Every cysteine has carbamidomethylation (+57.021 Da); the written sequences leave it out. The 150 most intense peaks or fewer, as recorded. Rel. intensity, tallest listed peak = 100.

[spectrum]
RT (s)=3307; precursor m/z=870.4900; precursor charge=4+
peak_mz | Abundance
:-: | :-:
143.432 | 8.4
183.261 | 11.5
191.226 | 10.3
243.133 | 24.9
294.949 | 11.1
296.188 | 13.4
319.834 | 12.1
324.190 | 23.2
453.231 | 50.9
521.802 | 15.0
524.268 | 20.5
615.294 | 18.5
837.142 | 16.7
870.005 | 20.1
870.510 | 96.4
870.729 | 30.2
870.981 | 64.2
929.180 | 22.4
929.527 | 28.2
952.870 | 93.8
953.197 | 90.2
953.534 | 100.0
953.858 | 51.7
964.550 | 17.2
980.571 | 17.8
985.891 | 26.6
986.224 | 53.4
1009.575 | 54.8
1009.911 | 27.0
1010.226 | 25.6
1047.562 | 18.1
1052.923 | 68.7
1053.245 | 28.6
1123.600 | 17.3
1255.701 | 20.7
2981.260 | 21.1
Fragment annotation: 243.133 -> int(LE), 324.190 -> b(3), 453.231 -> b(4), 524.268 -> b(5), 615.294 -> y(4), 837.142 -> y(20)³⁺, 929.180 -> y(22)³⁺, 952.870 -> y(23)³⁺, 953.197 -> y(23)³⁺ isotope, 953.534 -> y(23)³⁺ 2nd isotope, 985.891 -> y(24)³⁺, 986.224 -> y(24)³⁺ isotope, 1009.575 -> y(25)³⁺, 1009.911 -> y(25)³⁺ isotope
Leading candidate: (pyro)-QVLEAVAYLHSLKIVHRNLKLENLVYYNR
Probability correct: 0.90
Calculated monoisotopic mass: 3477.9249 Da | Matched intensity: 51% | Cleavages seen: 7 of 28 | Taxon: Homo sapiens | Measured neutral mass: 3477.931 Da | Residues the ladder does not order: Q1-L3, Y8-L9, H10-V25, Y26-R29

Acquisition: The sample originates from Homo sapiens. Peptides were produced with trypsin as the protease. Tandem mass spectra were obtained by HCD.